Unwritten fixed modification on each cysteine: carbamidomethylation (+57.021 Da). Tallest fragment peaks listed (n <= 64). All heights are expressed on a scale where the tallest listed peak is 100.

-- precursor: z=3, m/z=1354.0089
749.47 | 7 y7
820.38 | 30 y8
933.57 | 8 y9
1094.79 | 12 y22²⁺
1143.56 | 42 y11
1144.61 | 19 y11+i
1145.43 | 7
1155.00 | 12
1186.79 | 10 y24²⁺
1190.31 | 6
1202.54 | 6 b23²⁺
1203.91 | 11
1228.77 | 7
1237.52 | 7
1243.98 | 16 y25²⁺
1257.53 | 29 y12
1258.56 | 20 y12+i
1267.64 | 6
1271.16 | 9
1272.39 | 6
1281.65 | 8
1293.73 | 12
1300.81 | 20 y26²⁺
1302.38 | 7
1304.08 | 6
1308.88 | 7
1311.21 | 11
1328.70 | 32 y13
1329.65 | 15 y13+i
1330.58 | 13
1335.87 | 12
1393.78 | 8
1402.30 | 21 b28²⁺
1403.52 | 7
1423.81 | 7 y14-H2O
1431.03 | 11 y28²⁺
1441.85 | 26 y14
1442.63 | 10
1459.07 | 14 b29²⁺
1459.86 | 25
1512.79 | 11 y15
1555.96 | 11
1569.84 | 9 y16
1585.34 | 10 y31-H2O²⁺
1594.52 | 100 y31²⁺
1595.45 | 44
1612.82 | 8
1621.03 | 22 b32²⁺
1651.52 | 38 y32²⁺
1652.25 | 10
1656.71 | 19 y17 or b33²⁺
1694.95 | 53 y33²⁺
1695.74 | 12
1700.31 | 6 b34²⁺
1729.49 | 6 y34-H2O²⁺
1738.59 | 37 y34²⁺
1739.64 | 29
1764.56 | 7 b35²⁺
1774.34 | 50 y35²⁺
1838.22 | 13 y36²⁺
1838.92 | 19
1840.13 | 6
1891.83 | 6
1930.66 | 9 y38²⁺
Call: AELAEASSNPETFLLDALHSSGYSGALANPLIASEASISR
How sure: almost certain, 99%
Modified residues: none
Chemical formula: C176H279N47O63
Matched intensity: 68%
Cleavages seen: 24 of 39
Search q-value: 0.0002
Stretches of unproven order: A1-E2, L3-A4, P10-T12, F13-L14, A17-L18, H19-Y23, P30-L31, A36-R40

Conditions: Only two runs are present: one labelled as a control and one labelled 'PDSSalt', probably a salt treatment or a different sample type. The peptides result from digestion with trypsin. For these spectra the fragmentation method was CID. Low-resolution MS/MS; allow 0.5 m/z on fragment masses.